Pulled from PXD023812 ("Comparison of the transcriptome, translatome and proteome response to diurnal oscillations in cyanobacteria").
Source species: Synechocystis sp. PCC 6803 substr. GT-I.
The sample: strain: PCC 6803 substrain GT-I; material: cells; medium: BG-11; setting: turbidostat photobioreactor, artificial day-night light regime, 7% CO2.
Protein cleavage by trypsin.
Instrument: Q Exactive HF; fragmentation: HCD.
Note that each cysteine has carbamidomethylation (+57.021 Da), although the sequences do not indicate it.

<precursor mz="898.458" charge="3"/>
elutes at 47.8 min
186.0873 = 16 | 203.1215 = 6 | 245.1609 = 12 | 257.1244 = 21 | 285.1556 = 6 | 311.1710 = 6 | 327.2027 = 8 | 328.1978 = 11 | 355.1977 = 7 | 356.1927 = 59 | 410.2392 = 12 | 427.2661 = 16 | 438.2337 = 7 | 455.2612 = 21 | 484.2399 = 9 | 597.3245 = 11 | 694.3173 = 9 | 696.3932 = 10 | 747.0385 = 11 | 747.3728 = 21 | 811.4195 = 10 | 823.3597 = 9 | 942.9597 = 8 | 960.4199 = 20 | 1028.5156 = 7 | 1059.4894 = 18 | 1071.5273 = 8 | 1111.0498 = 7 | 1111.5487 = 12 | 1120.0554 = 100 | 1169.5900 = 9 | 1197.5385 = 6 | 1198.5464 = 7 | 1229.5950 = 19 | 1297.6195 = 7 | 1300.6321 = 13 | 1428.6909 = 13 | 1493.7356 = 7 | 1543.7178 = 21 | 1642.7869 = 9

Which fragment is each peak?
y6+ = 694.32; y7+ +E = 823.36; y8+ +H = 960.42; y9+ +V = 1059.49; y11+ +GI = 1229.60; y12+ +A = 1300.63; y13+ +Q = 1428.69; y14+ +D = 1543.72; y15+ +V = 1642.79; y17++ +EL = 942.96; y20++ +SGI = 1071.53; y21++ +P = 1120.06; y22++ +V = 1169.59; b4+ = 356.19; b5+ +V = 455.26; y21-H2O++ = 1111.05; y21-NH3++ = 1111.55; b5-NH3+ = 438.23; a4+ = 328.20; a5+ = 427.27; internal GQ = 186.09; internal AGQ = 257.12; internal GQV = 285.16; internal PSGI = 355.20; internal PSGIE = 484.24; internal PSGIEL = 597.32

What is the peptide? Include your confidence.
  VAGQVPSGIELVDQAGIVHESTMAER - near certain

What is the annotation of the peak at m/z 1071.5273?
The ion y20++ accounts for m/z 1071.5273: the last 20 residues (SGIELVDQAGIVHESTMAER), charge 2+.

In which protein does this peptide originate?
Ribonuclease J (rnj, P54123), residues 435 to 460.

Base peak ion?
m/z 1120.0554 = y21++; the last 21 residues (PSGIELVDQAGIVHESTMAER), charge 2+.